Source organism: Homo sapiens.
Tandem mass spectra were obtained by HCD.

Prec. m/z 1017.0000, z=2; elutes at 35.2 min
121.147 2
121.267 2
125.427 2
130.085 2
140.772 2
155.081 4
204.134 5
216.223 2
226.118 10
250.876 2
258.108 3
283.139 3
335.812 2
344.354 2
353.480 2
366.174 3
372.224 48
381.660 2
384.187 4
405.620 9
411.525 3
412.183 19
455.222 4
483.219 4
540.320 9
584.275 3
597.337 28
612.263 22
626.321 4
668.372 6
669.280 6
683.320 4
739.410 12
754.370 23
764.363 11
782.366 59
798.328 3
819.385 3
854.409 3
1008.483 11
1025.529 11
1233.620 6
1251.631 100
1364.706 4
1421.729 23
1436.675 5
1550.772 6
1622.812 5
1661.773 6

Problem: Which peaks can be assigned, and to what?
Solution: y2 +GK 204.134, y4 +PA 372.224, y6 +PA 540.320, y7 +G 597.337, y8 +A 668.372, y9 +A 739.410, y12 +GTQ 1025.529, y14 +PE 1251.631, y14^2 626.321, y15 +L 1364.706, y16 +G 1421.729, y17 +E 1550.772, b2 +PG 155.081, b3 +A 226.118, b4 +G 283.139, b5 +E 412.183, b6 +A 483.219, b7 +E 612.263, b8 +G 669.280, b9 +L 782.366, b16 1436.675, b19 +GPA 1661.773, y1-17 130.085, y14-18 1233.620, b9-18 764.363, a5 384.187, a6 455.222, a9 754.370, AGE internal 258.108

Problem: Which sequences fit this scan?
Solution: PGAGEAEGLPEGTQAAGPAPAGK (99%)

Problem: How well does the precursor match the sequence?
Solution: The expected m/z is 1017.0004, making the error -0.3 ppm.

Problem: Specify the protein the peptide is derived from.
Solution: Proline and serine-rich protein 2 (PROSER2, Q86WR7), residues 115 to 137.